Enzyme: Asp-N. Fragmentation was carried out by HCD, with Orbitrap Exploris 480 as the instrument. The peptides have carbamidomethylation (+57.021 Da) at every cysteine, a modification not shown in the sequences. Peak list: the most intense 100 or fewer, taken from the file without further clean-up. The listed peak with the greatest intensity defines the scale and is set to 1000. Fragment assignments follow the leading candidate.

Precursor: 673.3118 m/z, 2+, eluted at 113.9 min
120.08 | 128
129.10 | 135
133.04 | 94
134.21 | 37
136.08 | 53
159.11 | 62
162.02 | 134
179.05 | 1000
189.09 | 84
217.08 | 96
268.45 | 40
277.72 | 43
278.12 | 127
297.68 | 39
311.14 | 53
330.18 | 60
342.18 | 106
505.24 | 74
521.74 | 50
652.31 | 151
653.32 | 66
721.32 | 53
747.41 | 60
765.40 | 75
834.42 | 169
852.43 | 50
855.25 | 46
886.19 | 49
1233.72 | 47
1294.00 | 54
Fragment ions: y1 (179.05) | y2 (278.12) | b2 (217.08) | b6 (721.32) | a2 (189.09) | internal FY (311.14) | internal PPF (342.18) | internal PPFY (505.24) | internal PPFYF (652.31) | internal PPFYFI (765.40) | imm. F (120.08) | imm. C(cam) (133.04) | imm. Y (136.08) | internal PPFYF isotope (653.32)
Top candidate: DTPPFYFISVC, probability 90%
Theoretical neutral mass: 1344.6060 Da; Error: +2.2 ppm; Explained intensity: 67%; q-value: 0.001; Order not shown by the fragments: D1-T2, P3-Y6, F7-S9